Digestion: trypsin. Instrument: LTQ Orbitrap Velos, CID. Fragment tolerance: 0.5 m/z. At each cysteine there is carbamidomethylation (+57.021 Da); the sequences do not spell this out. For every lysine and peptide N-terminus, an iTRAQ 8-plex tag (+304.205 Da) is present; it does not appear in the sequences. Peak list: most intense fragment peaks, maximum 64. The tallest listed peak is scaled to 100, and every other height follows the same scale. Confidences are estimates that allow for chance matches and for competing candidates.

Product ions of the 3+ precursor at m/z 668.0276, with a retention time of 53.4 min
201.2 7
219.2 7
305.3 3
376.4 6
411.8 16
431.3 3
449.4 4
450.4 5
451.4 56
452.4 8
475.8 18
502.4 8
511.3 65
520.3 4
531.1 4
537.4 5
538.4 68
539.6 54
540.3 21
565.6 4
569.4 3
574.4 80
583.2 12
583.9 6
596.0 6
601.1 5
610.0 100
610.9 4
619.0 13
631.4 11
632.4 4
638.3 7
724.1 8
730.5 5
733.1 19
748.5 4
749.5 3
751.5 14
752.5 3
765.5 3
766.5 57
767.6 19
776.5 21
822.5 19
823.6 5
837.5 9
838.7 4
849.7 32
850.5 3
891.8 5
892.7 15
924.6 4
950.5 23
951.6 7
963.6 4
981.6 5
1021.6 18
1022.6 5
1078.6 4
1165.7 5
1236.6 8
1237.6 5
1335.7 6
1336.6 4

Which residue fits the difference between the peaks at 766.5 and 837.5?
The match is alanine (A): gap 71.0, residue mass 71.0.

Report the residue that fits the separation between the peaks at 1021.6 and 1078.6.
Observed 57.0, residue mass 57.0, matched to glycine (G).

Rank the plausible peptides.
1. AM[+15.9949]DLAQAGSAVESK | 0.99

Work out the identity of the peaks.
{"y1": 451.4, "y2": 538.4, "y4": 766.5, "y5": 837.5, "y6": 924.6, "y7": 981.6, "b1": 376.4, "b3": 638.3, "b4": 751.5, "b5": 822.5, "b5++": 411.8, "b6": 950.5, "b6++": 475.8, "b7": 1021.6, "b7++": 511.3, "b8": 1078.6, "b8++": 539.6, "b9": 1165.7, "b9++": 583.2, "b10": 1236.6, "b10++": 619.0, "b11": 1335.7, "b12++": 733.1, "b13++": 776.5, "y2-H2O": 520.3, "y4-H2O": 748.5, "y7-H2O": 963.6, "b7-H2O++": 502.4, "b9-H2O++": 574.4, "b10-H2O++": 610.0, "b12-H2O++": 724.1, "y1 iso1": 452.4, "b4 iso1": 752.5, "y4 iso1": 767.6, "b5 iso1": 823.6, "y5 iso1": 838.7, "b6 iso1": 951.6, "b7 iso1": 1022.6, "b10 iso1": 1237.6, "b11 iso1": 1336.6}

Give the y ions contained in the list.
y1, y2, y4, y5, y6 and y7.

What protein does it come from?
Ribosomal RNA processing 12 (Rrp12, M0R3M8, Rattus norvegicus), residues 601 to 614 (not unique: other genes encoding it, 1).

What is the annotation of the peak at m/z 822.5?
For m/z 822.5, the assignment is b5: the first 5 residues (AMDLA), charge 1+.

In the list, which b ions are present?
b1, b3, b4, b5, b6, b7, b8, b9, b10, b11, b12 and b13.